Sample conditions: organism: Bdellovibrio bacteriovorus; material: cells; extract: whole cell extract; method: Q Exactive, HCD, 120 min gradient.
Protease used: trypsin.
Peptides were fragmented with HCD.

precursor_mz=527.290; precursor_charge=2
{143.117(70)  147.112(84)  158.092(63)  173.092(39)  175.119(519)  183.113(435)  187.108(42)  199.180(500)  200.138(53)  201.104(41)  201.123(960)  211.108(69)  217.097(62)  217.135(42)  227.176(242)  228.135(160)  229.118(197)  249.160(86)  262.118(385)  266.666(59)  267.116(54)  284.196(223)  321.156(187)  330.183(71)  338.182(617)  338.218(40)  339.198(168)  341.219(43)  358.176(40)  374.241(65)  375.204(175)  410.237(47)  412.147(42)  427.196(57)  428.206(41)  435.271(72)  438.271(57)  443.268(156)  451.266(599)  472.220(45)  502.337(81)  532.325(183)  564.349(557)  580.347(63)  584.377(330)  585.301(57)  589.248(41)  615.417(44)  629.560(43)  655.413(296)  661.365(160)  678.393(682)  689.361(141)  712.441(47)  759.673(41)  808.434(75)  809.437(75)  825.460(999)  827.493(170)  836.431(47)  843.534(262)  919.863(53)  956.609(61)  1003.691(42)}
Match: EVFNLIYR
Estimated confidence: very high
Modified residues: none
Measured neutral mass: 1052.565 Da
Explained peaks:
{143.117(70)(unassigned)  147.112(84)(unassigned)  158.092(63)(y1-NH3)  173.092(39)(unassigned)  175.119(519)(y1)  183.113(435)(unassigned)  187.108(42)(unassigned)  199.180(500)(int. LI-CO)  200.138(53)(int. NL-CO)  201.104(41)(unassigned)  201.123(960)(a2)  211.108(69)(b2-H2O)  217.097(62)(unassigned)  217.135(42)(unassigned)  227.176(242)(int. LI)  228.135(160)(int. NL)  229.118(197)(b2)  249.160(86)(unassigned)  262.118(385)(int. FN)  266.666(59)(unassigned)  267.116(54)(unassigned)  284.196(223)(unassigned)  321.156(187)(y2-NH3)  330.183(71)(unassigned)  338.182(617)(y2)  338.218(40)(unassigned)  339.198(168)(unassigned)  341.219(43)(int. NLI)  358.176(40)(b3-H2O)  374.241(65)(unassigned)  375.204(175)(int. FNL)  410.237(47)(unassigned)  412.147(42)(unassigned)  427.196(57)(unassigned)  428.206(41)(unassigned)  435.271(72)(unassigned)  438.271(57)(unassigned)  443.268(156)(unassigned)  451.266(599)(y3)  472.220(45)(b4-H2O)  502.337(81)(unassigned)  532.325(183)(unassigned)  564.349(557)(y4)  580.347(63)(unassigned)  584.377(330)(unassigned)  585.301(57)(b5-H2O)  589.248(41)(unassigned)  615.417(44)(unassigned)  629.560(43)(unassigned)  655.413(296)(unassigned)  661.365(160)(y5-NH3)  678.393(682)(y5)  689.361(141)(unassigned)  712.441(47)(unassigned)  759.673(41)(unassigned)  808.434(75)(y6-NH3)  809.437(75)(y6-NH3 M+1)  825.460(999)(y6)  827.493(170)(unassigned)  836.431(47)(unassigned)  843.534(262)(unassigned)  919.863(53)(unassigned)  956.609(61)(unassigned)  1003.691(42)(unassigned)}